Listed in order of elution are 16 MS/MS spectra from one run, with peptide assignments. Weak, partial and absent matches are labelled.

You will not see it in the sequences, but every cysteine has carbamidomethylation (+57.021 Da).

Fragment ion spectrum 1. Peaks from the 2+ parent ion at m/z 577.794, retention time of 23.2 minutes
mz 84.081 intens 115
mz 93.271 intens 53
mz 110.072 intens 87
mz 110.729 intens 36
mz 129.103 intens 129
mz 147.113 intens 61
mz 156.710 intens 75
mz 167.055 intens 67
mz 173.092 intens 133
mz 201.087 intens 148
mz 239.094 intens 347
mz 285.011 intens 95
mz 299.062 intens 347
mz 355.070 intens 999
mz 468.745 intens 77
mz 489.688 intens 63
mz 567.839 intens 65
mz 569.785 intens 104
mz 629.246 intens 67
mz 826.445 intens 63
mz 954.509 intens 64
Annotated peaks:
84.081,imm K-NH3
110.072,imm H
129.103,y1-H2O
147.113,y1
173.092,a2
201.087,b2
468.745,y8-H2O^2
826.445,y7
954.509,y8
Shortlist:
#1 AEQDVEKAHK, 90%
Mods: none | Backbone bonds with an ion: 3 of 9 | Protein's organism: Pseudomonas putida

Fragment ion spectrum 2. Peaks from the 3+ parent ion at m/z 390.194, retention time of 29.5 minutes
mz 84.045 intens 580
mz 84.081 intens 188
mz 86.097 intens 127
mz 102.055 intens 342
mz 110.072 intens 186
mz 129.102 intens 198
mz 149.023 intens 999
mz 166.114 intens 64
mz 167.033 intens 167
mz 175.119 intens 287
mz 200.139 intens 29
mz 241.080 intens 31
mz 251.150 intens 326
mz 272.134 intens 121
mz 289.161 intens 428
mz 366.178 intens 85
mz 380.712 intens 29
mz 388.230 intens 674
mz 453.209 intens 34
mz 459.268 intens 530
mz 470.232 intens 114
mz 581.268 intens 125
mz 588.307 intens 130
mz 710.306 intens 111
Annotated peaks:
84.045,imm E-H2O
86.097,imm L/I
102.055,imm E
110.072,imm H
175.119,y1
251.150,b2
272.134,y2-NH3
289.161,y2
366.178,b3
388.230,y3
453.209,b4
459.268,y4
581.268,b5
588.307,y5
710.306,b6
Shortlist:
#1 LHDSQEAVNR, 99%
Mods: none | Backbone bonds with an ion: 8 of 9 | Protein's organism: Pseudomonas putida

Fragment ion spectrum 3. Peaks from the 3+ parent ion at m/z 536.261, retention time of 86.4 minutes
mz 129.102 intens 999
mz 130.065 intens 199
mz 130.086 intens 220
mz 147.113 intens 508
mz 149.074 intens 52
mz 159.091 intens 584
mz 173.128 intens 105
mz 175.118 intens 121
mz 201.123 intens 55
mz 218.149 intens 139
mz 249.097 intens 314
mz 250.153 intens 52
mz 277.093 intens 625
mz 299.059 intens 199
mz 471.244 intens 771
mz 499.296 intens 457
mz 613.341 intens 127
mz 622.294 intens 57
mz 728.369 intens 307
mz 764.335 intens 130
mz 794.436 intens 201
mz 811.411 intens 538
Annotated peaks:
159.091,imm W
175.118,y1
249.097,b2-NH3
250.153,y4^2
499.296,y4
613.341,y5
622.294,b5
728.369,y6
Shortlist:
#1 QHLDQWADNPQVR, 90%
Mods: none | Backbone bonds with an ion: 5 of 12 | Protein's organism: Pseudomonas putida

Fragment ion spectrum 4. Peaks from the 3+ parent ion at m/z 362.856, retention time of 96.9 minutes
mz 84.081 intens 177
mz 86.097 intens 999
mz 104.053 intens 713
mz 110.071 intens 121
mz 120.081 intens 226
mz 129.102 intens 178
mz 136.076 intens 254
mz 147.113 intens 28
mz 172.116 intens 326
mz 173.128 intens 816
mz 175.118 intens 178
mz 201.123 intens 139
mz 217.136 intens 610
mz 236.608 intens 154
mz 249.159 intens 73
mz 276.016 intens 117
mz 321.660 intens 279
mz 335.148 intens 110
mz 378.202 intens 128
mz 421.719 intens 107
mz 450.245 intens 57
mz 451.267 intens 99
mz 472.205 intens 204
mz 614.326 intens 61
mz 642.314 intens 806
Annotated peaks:
86.097,imm L/I
104.053,imm M
110.071,imm H
173.128,internal-LS-CO
175.118,y1
201.123,internal-LS
217.136,a2
236.608,y3^2
321.660,y5^2
335.148,y2
378.202,y6^2
421.719,y7^2
472.205,y3
642.314,y5
Shortlist:
#1 MLSIGLHCR, 99%
Mods: only the fixed ones | Backbone bonds with an ion: 6 of 8 | Protein's organism: Pseudomonas putida

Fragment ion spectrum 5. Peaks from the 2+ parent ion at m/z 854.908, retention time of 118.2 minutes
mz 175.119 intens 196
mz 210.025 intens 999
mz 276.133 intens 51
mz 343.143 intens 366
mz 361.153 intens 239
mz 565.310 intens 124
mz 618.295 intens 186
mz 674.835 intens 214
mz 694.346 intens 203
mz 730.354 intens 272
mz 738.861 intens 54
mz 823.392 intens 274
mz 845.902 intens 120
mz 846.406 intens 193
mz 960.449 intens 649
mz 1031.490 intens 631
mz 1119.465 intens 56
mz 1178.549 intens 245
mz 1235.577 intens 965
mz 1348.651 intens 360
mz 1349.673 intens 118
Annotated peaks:
175.119,y1
276.133,internal-GFA
343.143,b3-H2O
361.153,b3
565.310,y5
618.295,y11^2
674.835,y12^2
694.346,y6
730.354,y13-NH3^2
738.861,y13^2
823.392,y7
845.902,precursor-H2O^2
846.406,precursor-NH3^2
960.449,y8
1031.490,y9
1178.549,y10
1235.577,y11
1348.651,y12
Shortlist:
#1 MTQLGFAHEEGGIYR, 99%
Mods: none | Backbone bonds with an ion: 10 of 14 | Protein's organism: Pseudomonas putida

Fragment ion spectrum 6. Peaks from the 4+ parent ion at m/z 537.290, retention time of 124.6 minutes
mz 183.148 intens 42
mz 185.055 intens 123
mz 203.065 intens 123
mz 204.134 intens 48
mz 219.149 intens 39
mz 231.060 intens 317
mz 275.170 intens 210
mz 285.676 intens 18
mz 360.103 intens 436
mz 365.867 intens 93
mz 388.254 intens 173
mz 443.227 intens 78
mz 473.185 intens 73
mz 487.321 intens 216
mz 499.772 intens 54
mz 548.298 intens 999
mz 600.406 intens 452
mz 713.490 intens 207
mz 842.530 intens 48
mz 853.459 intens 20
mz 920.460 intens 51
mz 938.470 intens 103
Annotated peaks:
219.149,a2
285.676,y5^2
365.867,y10^3
443.227,y8^2
499.772,y9^2
548.298,y10^2
853.459,y16^2
920.460,b9-H2O
938.470,b9
Shortlist:
#1 FVGHPLADTIPLEADRPAAR, 90%
Mods: none | Backbone bonds with an ion: 6 of 19 | Protein's organism: Pseudomonas putida

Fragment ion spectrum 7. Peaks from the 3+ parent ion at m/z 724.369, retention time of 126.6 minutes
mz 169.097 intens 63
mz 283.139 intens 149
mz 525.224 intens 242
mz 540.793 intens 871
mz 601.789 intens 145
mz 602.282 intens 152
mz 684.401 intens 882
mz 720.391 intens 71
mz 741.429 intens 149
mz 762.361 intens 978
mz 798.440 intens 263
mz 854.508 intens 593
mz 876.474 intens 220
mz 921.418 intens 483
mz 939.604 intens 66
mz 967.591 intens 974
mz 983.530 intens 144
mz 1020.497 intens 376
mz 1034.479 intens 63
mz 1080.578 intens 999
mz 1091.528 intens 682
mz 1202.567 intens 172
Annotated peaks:
169.097,internal-AP
283.139,internal-PGQ
525.224,b5
540.793,y10^2
684.401,y6
798.440,y7
921.418,b9
983.530,y9
1020.497,b10
1080.578,y10
1091.528,b11
Shortlist:
#1 MNAAHPEVAVAPGQNPGELLR, 90%
Mods: none | Backbone bonds with an ion: 7 of 20 | Protein's organism: Pseudomonas putida

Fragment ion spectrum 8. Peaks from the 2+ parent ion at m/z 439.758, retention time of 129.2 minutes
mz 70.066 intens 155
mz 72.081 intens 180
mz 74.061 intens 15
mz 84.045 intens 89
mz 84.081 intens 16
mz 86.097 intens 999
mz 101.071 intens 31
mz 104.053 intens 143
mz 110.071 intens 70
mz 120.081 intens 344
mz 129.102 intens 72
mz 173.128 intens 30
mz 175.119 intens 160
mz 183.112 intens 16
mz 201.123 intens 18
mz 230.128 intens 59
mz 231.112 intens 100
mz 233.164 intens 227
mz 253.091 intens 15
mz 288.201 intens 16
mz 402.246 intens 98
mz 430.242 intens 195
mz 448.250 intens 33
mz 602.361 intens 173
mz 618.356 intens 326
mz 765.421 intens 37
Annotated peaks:
86.097,imm L/I
173.128,internal-SL-CO
175.119,y1
183.112,internal-SL-H2O
201.123,internal-SL
288.201,y2
402.246,y3
602.361,y5
765.421,y6
Shortlist:
#1 LYSLNLR, 95%
Mods: none | Backbone bonds with an ion: 5 of 6 | Protein's organism: Pseudomonas putida

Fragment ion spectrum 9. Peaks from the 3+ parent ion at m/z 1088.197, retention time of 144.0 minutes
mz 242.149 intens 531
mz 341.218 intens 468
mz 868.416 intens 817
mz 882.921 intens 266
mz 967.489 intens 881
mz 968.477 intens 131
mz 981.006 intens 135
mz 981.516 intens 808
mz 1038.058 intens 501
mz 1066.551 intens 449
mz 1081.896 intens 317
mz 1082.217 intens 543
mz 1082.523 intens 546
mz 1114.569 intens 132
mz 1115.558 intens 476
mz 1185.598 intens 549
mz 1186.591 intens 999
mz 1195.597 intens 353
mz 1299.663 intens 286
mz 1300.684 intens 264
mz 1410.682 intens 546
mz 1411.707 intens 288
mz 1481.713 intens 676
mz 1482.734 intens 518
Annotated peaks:
242.149,internal-QI
868.416,y8
882.921,b15-NH3^2
967.489,y9
1066.551,y10
1082.523,precursor-NH3^3
1114.569,y20^2
1195.597,y11
1410.682,y13
1481.713,y14
Shortlist:
#1 QTAMHSELHKQIDYVASQEVVSTDFVGSR, 90%
Mods: none | Backbone bonds with an ion: 7 of 28 | Protein's organism: Pseudomonas putida

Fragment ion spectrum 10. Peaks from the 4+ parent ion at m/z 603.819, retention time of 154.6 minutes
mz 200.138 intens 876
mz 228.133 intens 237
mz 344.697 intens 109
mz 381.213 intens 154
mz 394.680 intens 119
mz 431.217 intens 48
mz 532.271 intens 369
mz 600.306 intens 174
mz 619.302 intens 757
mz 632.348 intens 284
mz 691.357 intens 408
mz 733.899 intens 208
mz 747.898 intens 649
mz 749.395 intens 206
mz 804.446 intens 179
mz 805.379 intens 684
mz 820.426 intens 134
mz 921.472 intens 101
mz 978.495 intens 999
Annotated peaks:
200.138,y2-H2O
394.680,y7-NH3^2
532.271,y5
600.306,y16^3
619.302,y6
691.357,b12^2
747.898,b13^2
804.446,b14^2
805.379,y7
Shortlist:
#1 LKDKEHPELFSGLIWSGEQAK, 90%
Mods: none | Backbone bonds with an ion: 6 of 20 | Protein's organism: Pseudomonas putida

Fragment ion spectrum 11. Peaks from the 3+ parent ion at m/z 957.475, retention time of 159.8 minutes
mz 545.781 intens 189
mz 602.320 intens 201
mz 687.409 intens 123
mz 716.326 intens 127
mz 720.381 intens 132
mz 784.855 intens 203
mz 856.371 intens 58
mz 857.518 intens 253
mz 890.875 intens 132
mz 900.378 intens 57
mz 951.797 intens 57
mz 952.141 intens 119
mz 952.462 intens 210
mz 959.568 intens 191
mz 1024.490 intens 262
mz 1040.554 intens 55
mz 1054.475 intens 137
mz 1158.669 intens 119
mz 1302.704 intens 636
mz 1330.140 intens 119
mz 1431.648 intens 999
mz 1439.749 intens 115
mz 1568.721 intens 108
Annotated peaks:
545.781,b8^2
602.320,b9^2
716.326,y13^2
720.381,b11^2
784.855,y14^2
951.797,precursor-NH3^3
1302.704,b10
1431.648,y13
1439.749,b11
1568.721,y14
Shortlist:
#1 MRHYEIIFLVHPDQSEQVGGMVER, 60%

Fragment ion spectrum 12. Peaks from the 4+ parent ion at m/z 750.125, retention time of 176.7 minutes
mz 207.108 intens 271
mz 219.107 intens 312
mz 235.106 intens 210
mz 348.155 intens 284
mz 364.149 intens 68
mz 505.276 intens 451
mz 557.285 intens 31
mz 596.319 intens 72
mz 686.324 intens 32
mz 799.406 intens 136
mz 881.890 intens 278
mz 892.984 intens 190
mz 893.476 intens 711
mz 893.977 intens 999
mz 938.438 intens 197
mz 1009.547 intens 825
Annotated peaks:
235.106,b2
364.149,b3
505.276,y8^2
557.285,y4
686.324,y5
799.406,y6
881.890,b17^2
938.438,b18^2
1009.547,y8
Shortlist:
#1 YAEAYGANGHRVESAEGLLPLLEHCIK, 90%
Mods: only the fixed ones | Backbone bonds with an ion: 8 of 26 | Protein's organism: Pseudomonas putida

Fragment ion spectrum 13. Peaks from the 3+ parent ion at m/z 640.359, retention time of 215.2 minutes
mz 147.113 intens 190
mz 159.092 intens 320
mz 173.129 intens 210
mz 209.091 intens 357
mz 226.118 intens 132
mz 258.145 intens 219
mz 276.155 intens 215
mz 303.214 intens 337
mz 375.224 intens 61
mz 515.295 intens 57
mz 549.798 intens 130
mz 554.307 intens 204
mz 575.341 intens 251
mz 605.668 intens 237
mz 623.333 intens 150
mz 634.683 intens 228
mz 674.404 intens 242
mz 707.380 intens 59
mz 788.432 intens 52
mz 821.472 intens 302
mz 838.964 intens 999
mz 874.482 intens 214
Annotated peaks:
147.113,y1
226.118,b2-NH3
258.145,y2-H2O
276.155,y2
375.224,y3
549.798,b9^2
575.341,y5
623.333,b10^2
634.683,precursor-NH3^3
674.404,y6
707.380,b12-H2O^2
788.432,y13^2
821.472,y7
838.964,y14^2
Shortlist:
#1 NKTNRLEELFVSLVEK, 99%
Mods: none | Backbone bonds with an ion: 8 of 15 | Protein's organism: Pseudomonas putida

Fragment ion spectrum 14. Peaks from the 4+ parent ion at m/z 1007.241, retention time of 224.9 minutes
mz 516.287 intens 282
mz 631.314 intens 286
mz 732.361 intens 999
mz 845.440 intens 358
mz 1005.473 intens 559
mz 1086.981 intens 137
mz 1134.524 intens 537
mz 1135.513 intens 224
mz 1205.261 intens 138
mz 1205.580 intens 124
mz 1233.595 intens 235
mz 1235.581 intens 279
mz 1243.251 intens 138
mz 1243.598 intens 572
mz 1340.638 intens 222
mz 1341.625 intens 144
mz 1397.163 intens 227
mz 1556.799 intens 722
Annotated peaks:
516.287,y4
631.314,y5
732.361,y6
845.440,y7
1005.473,y8
1134.524,y9
1233.595,y10
1235.581,b24^2
1243.251,y33^3
1340.638,b26^2
1397.163,b27^2
1556.799,y13
Shortlist:
#1 GAGLDGDAVQYHAVSYEGFAPHQVPLIVECLTDNINR, 90%
Mods: only the fixed ones | Backbone bonds with an ion: 10 of 36 | Protein's organism: Pseudomonas putida

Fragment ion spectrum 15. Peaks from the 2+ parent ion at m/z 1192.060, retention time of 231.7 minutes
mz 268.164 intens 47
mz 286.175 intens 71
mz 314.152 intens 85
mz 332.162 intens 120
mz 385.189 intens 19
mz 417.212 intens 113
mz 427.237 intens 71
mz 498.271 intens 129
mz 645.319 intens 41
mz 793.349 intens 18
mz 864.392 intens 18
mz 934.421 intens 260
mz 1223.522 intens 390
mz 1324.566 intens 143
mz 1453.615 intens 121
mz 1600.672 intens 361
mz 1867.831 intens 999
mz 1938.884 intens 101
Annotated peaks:
268.164,internal-PGI
286.175,internal-TIA
314.152,b3-H2O
332.162,b3
427.237,b4-H2O
498.271,b5-H2O
645.319,internal-PGIFET
793.349,y7
864.392,y8
934.421,y17^2
1223.522,y11
1324.566,y12
1453.615,y13
1600.672,y14
1867.831,y17
1938.884,y18
Shortlist:
#1 VMTIAPGIFETPMMAGMSDEVR, 90%
Mods: none | Backbone bonds with an ion: 9 of 21 | Protein's organism: Pseudomonas putida

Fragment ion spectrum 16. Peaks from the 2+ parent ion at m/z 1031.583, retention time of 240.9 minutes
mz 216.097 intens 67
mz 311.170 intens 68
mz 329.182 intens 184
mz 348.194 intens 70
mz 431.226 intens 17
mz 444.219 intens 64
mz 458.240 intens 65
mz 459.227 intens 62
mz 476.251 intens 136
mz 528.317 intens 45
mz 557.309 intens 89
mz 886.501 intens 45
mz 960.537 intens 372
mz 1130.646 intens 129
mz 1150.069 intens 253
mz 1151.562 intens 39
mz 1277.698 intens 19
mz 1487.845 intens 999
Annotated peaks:
216.097,b2
311.170,b3-H2O
329.182,b3
348.194,internal-SIF
458.240,b4-H2O
459.227,b4-NH3
476.251,b4
528.317,y11-H2O^2
557.309,b5-H2O
960.537,y10
1130.646,y12
1277.698,y13
1487.845,y15
Shortlist:
#1 QSIFVPLFGIPAATVTATTK, 45%
#2 QSLFVPLFGIPAATVTATTK, 45%

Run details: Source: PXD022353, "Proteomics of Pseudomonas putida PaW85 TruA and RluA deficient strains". The material is from Pseudomonas putida KT2440. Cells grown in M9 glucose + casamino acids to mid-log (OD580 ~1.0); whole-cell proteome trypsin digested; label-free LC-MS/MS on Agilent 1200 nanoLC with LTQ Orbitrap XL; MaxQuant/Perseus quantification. Sample conditions: strain: PaW85 (KT2440 isogenic); material: whole cells; genotype: wild type; medium: M9 glucose + casamino acids; time: mid-log phase. The digesting enzyme was trypsin. The experiment used LTQ Orbitrap XL as its mass spectrometer.